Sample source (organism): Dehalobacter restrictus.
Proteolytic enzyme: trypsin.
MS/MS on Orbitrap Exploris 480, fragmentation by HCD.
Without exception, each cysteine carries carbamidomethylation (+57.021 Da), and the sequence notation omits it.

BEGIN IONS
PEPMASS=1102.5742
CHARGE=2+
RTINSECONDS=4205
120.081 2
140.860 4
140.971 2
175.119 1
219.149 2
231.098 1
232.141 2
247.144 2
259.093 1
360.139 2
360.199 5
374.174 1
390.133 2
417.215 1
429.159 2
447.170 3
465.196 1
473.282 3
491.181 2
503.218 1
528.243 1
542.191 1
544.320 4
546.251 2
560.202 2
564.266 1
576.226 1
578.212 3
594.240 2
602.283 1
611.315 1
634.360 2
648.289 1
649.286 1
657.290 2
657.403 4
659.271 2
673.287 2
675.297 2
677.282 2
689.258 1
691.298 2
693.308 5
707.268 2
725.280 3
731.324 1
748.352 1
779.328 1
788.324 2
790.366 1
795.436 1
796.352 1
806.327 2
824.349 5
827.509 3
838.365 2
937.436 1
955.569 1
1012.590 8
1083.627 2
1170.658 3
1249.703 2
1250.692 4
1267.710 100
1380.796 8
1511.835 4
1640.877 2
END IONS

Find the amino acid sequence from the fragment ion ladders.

Neutral mass 2203.134 Da (precursor m/z 1102.5742, 2+).

Starting from water plus a proton (19.018), the y series reads from the C-terminus:
y1 175.119: +156.101 = R
y2 232.141: +57.022 = G
y3 360.199: +128.058 = Q
y4 473.282: +113.083 = L/I
y5 544.320: +71.038 = A
y6 657.403: +113.083 = L/I
y8 827.509: +170.106 = possibly A + V, or G + L/I (order not shown)
y9 955.569: +128.060 = Q
y10 1012.590: +57.021 = G
y11 1083.627: +71.037 = A
y12 1170.658: +87.031 = S
y13 1267.710: +97.052 = P
y14 1380.796: +113.086 = L/I
y15 1511.835: +131.039 = M
y16 1640.877: +129.042 = E
Going from the last y ion to the whole peptide (MH+): 563.26 = a stretch that the mass alone does not identify

b series | from N-terminus | start H+ (1.007):
b2 247.144: +246.137 = possibly F + V (order not shown)
b(n) 564.266: +317.122 = possibly M + W (order not shown)
b(n) 693.308: +129.042 = E
b(n) 824.349: +131.041 = M
b(n) 937.436: +113.087 = L/I

Reading, N- to C-terminus: [246.137][317.122]EMLPSAGQ[170.106]LALQGR (unresolved stretches are given as masses). Read L as L or I.

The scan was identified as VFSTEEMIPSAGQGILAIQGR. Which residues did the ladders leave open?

VF weighs 246.137, for the gap of 246.137.
STE weighs 317.122, for the gap of 317.122.
GI weighs 170.106, for the gap of 170.106.
The whole peptide comes to 2203.131 Da, against 2203.134 measured.

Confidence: 99%
Identified fragments:
120.08: imm(F)
175.12: y1
219.15: a2
231.10: int TE
232.14: y2
247.14: b2
259.09: int EE
360.14: int TEE
360.20: y3
374.17: int EMI
390.13: int EEM
417.22: b4-H2O
447.17: int STEE
465.20: int FSTE
473.28: y4
491.18: int TEEM
503.22: int EEMI
544.32: y5
546.25: b5-H2O
564.27: b5
634.36: y13++
657.40: y6
675.30: b6-H2O
693.31: b6
796.35: a7
824.35: b7
827.51: y8
937.44: b8
955.57: y9
1012.59: y10
1083.63: y11
1170.66: y12
1249.70: y13-H2O
1250.69: y13-NH3
1267.71: y13
1380.80: y14
1511.84: y15
1640.88: y16